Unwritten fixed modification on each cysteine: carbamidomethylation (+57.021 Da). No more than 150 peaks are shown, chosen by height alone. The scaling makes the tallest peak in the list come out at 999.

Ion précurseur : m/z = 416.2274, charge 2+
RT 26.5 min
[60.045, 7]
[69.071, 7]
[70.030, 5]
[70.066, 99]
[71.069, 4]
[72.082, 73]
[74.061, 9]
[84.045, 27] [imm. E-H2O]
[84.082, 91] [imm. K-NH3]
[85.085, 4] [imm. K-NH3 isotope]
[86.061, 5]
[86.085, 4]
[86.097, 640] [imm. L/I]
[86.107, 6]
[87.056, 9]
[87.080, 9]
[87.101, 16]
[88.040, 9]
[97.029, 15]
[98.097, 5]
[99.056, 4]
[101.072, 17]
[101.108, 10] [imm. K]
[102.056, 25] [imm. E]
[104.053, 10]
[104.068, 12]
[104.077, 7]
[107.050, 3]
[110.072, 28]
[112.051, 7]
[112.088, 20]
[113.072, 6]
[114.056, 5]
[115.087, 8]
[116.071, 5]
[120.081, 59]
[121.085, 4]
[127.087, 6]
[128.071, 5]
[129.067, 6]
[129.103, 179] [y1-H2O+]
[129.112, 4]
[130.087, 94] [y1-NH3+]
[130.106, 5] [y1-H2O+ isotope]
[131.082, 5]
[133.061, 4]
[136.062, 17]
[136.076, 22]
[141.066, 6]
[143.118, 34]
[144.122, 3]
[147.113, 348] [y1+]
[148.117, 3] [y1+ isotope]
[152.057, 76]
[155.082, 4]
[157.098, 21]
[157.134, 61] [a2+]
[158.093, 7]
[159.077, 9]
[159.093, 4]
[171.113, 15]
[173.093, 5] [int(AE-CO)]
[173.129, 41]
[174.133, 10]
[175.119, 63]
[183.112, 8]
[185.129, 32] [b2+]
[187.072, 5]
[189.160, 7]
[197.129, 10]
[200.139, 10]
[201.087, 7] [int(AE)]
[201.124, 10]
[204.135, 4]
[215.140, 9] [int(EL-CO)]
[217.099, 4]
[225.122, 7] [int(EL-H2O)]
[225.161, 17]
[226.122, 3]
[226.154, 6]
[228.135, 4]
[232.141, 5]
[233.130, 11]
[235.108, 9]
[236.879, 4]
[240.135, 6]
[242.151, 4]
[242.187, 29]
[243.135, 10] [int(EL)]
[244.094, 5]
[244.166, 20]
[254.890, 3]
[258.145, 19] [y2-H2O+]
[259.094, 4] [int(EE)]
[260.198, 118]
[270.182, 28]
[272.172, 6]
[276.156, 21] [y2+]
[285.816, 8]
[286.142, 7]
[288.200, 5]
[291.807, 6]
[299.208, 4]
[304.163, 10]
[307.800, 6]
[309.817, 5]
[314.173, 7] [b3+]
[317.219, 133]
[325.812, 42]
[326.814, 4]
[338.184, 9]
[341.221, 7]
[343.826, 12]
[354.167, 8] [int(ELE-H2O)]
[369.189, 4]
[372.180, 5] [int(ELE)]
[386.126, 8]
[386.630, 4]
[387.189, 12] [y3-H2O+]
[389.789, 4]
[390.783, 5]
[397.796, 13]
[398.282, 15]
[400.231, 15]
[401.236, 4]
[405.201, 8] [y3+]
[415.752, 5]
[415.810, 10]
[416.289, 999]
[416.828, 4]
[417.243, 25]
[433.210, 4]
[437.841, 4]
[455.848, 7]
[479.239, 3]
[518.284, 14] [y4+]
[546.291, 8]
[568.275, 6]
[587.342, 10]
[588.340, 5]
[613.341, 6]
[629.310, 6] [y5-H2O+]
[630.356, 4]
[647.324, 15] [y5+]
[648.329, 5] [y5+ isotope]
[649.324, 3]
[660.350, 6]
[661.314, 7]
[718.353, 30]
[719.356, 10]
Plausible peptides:
#1 LAELEEK (0.70)
#2 IAELEEK (0.20)
#3 LEALEEK (0.10)

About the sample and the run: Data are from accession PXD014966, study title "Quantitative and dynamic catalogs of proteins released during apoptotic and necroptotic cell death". The sample material stems from Homo sapiens. Sample details: time: 3 h; method: label-free. The protease here was trypsin. MS2 fragmentation method: HCD.